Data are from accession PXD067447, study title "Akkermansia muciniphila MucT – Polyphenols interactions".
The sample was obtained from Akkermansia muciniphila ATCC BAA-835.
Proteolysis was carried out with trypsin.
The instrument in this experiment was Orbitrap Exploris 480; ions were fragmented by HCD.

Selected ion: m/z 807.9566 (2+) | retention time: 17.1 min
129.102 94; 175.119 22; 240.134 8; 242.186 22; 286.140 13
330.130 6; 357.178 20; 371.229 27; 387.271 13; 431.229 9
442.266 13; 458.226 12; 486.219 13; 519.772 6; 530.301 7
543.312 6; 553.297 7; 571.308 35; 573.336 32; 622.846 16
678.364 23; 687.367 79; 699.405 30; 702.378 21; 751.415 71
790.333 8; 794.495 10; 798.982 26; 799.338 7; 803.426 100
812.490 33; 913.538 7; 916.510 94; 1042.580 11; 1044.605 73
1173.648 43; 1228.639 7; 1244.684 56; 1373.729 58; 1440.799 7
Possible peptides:
1. IKEAEKITEGELVR | 0.99
Precursor mass error: -0.1 ppm | Matched intensity: 81% | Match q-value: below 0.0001 | Protein's organism: Akkermansia muciniphila | Precursor neutral mass: 1613.899 Da | Stretches of unproven order: G10-E11, L12-V13
Peaks accounted for: y1 = 175.119, b2 = 242.186, internal-EAE = 330.130, b3 = 371.229, y3 = 387.271, b4 = 442.266, internal-KEAE = 458.226, a5 = 543.312, b5-H2O = 553.297, b5 = 571.308, y5 = 573.336, y11²⁺ = 622.846, y12-H2O²⁺ = 678.364, y12²⁺ = 687.367, b6 = 699.405, y6 = 702.378, y13²⁺ = 751.415, y7 = 803.426, b7 = 812.490, b8 = 913.538, y8 = 916.510, b9 = 1042.580, y9 = 1044.605, y10 = 1173.648, b11 = 1228.639, y11 = 1244.684, y12 = 1373.729, b13 = 1440.799